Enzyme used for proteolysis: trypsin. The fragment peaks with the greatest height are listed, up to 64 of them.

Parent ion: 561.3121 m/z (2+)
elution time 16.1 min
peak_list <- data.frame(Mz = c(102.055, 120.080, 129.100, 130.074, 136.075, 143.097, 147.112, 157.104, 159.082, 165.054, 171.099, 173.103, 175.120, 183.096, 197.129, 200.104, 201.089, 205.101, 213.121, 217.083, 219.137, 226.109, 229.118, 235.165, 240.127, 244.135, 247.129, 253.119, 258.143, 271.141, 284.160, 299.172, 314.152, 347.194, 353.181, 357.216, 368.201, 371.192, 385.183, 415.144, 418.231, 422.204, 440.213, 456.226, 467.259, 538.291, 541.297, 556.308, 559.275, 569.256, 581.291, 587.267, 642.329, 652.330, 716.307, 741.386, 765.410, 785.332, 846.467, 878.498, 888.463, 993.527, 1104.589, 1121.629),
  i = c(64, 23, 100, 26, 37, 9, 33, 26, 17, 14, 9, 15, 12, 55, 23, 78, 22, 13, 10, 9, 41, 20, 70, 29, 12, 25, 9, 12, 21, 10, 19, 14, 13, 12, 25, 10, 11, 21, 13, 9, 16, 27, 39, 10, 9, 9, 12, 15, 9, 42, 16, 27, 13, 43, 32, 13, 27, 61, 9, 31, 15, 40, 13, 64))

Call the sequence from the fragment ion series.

With a charge of 2+, the precursor at m/z 561.3121 amounts to 1120.610 Da as a neutral molecule.

For the y series, read from the C-terminus and start from water plus a proton (19.018):
y1 147.112: +128.094 = K
y3 347.194: +200.082 = maybe A + E; order not shown
y4 418.231: +71.037 = A
y5 581.291: +163.060 = Y
y6 652.330: +71.039 = A
y7 765.410: +113.080 = L/I
y8 878.498: +113.088 = L/I
y9 993.527: +115.029 = D
What is left from the last y ion to MH+: 128.09 = K

b fragments, read from the N-terminus, starting with one proton (1.007):
b ion 357.216: +356.209 = an unassigned stretch
b ion 846.467: +489.251 = an unassigned stretch
MH+ minus water minus the last b ion: 257.14 = maybe E + K, or R + T; order not shown

The complement of y 347.194 lies 71.04 from b 846.467: A
The complement of y 147.112 lies 129.05 from b 846.467: E

Peptide match KDLLAYAAEK; calc. mass 1120.613 Da. Telling L from I takes more than these masses.

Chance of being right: 0.99
Peaks accounted for: y1 +K 147.112; y3 +AE 347.194; y4 +A 418.231; y5 +Y 581.291; y6 +A 652.330; y7 +L 765.410; y8 +L 878.498; y9 +D 993.527; b3 +KDL 357.216; b8 846.467; y2-H2O 258.143; imm(E) 102.055; imm(Y) 136.075